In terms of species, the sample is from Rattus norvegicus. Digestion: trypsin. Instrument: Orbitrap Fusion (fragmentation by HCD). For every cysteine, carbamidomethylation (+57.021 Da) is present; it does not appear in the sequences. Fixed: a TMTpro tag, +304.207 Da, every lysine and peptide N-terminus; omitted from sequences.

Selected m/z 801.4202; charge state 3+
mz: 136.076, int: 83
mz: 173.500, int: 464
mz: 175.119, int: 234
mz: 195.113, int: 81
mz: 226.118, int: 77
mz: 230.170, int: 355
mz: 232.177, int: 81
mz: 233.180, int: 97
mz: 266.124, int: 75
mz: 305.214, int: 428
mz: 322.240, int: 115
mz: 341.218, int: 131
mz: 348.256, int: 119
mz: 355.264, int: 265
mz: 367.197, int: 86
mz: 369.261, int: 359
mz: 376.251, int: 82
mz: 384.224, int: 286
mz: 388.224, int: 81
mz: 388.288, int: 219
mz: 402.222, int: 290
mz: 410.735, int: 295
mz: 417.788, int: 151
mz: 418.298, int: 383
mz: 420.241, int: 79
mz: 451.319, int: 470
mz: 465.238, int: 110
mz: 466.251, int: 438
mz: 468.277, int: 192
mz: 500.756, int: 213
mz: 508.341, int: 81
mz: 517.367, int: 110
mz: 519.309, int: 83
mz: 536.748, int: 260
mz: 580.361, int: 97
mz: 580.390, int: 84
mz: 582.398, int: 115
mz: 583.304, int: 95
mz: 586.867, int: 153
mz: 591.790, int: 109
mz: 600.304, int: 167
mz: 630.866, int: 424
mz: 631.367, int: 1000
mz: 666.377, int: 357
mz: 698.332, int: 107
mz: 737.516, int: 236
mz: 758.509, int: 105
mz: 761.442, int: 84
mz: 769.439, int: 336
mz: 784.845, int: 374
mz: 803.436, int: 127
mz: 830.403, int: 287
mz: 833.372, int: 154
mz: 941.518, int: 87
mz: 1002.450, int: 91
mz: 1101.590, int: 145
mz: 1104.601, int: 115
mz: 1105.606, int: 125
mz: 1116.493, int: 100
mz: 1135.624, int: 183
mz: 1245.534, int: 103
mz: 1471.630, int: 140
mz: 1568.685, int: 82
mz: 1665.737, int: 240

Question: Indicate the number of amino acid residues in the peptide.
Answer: 15 amino acid residues.

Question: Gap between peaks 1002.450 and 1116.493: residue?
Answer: Delta = 114.043; match: asparagine (N) (residue mass 114.043).

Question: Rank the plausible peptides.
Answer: KPPPEENGDYTYVER (confidence 99%)

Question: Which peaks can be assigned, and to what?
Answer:
- Y immonium, 136.076
- y1, 175.119
- intact tag, 305.214
- b1 2+, 369.261
- b2 2+, 417.788
- b1, 737.516
- y13 2+, 784.845
- y6, 830.403
- y14 2+, 833.372
- y8, 1002.450
- y9, 1116.493
- y10, 1245.534
- y12, 1471.630
- y13, 1568.685
- y14, 1665.737